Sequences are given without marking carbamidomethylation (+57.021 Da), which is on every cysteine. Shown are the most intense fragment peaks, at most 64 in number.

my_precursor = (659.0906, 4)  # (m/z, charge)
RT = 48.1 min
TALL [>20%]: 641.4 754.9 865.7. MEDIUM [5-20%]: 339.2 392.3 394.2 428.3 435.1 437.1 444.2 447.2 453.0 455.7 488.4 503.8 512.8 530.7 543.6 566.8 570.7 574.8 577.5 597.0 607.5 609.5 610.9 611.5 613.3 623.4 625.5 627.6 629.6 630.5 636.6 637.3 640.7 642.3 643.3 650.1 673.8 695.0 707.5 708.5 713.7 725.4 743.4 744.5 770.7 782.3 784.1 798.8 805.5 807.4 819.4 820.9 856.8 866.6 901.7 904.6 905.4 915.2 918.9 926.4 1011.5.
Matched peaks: 428.3 y4 | 725.4 y7 +PEA | 865.7 y16++ | 915.2 y17++ +V | 805.5 b9 | 904.6 b10 +V | 453.0 b10++ | 607.5 b13++ +PLV | 926.4 b18++ | 707.5 b15++ or y7-H2O | 905.4 b10 isotope
Proposed peptide: HNPGGPSSAVPLVLSYFQGPEAGPVR
Assignment confidence: 90%
Modified residues: none; Chemical formula: C119H181N33O35; Monoisotopic mass: 2632.3398 Da; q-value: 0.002; Protein match: Retinol-binding protein 3 (Rbp3, G3V8Q4); Residues: 478-503; Organism: Rattus norvegicus; Order taken from the database: H1-A9, P11-V13, L14-Q18, P20-A22, G23-R26

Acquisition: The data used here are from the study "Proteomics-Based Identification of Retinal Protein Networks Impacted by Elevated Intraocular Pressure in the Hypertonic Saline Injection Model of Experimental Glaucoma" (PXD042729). Species of origin: Rattus norvegicus. Sample conditions: strain: Brown Norway; material: retina; health: ocular hypertension; treatment: hypertonic saline episcleral vein injection; time: 3 weeks after ocular hypertension. The protease used was trypsin. These spectra were measured on LTQ Orbitrap Velos. The fragment scans are low resolution (about ±0.5 m/z).